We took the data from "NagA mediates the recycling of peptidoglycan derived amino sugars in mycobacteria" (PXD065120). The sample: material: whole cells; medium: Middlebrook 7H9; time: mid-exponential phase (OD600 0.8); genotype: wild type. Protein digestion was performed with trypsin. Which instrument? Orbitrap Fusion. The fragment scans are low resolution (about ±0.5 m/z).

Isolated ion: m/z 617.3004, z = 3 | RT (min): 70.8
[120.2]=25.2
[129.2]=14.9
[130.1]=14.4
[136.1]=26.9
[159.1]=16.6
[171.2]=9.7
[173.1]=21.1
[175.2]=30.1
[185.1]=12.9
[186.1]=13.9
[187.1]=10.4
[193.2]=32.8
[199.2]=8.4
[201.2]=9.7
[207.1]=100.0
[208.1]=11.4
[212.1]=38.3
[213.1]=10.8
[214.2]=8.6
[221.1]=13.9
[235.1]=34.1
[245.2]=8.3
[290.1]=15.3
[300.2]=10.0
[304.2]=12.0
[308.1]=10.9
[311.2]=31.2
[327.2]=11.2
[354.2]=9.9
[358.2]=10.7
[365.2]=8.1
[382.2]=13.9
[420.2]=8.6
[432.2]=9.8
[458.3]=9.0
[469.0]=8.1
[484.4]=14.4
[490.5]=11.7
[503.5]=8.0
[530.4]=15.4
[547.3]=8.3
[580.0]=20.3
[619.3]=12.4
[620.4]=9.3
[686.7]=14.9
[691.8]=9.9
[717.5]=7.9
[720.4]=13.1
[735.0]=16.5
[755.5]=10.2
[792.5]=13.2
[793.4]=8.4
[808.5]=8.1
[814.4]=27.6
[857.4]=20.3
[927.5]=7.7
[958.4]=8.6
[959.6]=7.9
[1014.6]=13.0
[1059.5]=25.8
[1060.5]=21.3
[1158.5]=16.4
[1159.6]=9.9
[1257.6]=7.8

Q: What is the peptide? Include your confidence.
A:
#1 SFFPNVVTTHTWEER, 0.99

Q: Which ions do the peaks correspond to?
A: 120.2 is immonium F, 159.1 is immonium W, 175.2 is y1, 207.1 is a2, 235.1 is b2, 304.2 is y2, 354.2 is a3, 382.2 is b3, 490.5 is y12^3+, 530.4 is y8^2+, 580.0 is y9^2+, 619.3 is y4, 720.4 is y5, 735.0 is y12^2+, 808.5 is y13^2+, 857.4 is y6, 958.4 is y7, 1059.5 is y8, 1060.5 is y8 isotope, 1158.5 is y9, 1159.6 is y9 isotope, 1257.6 is y10